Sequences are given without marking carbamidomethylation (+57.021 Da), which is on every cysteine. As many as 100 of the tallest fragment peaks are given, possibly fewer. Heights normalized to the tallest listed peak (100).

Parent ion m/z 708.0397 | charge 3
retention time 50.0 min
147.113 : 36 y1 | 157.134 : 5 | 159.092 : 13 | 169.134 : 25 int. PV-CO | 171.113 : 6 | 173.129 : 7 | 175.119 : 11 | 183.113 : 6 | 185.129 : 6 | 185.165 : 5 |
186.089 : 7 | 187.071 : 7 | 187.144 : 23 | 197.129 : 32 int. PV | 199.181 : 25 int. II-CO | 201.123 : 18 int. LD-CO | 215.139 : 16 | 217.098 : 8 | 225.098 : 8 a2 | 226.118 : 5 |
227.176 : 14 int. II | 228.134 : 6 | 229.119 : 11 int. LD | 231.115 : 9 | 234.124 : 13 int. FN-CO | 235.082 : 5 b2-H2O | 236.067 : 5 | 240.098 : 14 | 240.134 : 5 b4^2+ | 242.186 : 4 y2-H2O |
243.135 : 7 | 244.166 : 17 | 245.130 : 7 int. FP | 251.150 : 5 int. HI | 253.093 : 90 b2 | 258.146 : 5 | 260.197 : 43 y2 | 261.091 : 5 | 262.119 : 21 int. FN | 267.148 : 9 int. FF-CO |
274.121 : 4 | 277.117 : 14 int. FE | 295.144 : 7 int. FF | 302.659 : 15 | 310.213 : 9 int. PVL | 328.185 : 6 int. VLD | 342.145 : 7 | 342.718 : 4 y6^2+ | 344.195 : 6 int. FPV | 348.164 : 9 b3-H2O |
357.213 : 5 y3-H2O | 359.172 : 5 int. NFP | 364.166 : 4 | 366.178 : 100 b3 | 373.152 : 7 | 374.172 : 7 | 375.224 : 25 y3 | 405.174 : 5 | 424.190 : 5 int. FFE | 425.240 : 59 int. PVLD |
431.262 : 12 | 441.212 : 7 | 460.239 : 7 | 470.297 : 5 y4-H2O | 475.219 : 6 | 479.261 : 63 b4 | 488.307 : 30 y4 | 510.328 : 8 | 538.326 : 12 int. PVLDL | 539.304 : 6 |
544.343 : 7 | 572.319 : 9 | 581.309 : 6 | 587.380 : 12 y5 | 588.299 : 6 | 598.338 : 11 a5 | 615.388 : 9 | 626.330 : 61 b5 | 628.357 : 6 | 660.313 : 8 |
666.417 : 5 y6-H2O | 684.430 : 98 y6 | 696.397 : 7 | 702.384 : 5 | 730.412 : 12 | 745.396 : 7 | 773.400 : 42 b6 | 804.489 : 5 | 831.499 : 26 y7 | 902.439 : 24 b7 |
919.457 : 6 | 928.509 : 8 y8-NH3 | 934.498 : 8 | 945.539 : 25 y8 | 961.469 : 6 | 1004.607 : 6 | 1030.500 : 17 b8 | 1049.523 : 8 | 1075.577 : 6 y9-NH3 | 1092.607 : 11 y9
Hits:
1) DHIIFFEQFNFPVLDLK 99%
Modified residues: none
Calculated monoisotopic mass: 2121.0935 Da
Bond coverage: 15 of 16
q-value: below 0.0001
Protein's organism: Echinococcus multilocularis
Precursor neutral mass: 2121.097 Da
Order not shown by the fragments: D1-H2

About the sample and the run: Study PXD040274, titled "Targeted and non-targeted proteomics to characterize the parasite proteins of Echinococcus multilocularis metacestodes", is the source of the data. The sample analysed here came from Echinococcus multilocularis. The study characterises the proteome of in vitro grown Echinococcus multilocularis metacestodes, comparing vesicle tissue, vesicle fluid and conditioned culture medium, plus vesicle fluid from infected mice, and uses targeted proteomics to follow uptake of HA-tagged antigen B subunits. Sample conditions: material: metacestode vesicle tissue; method: nanoLC C18, Q Exactive, data-dependent label-free. The digesting enzyme was trypsin. Fragment ions were generated by HCD.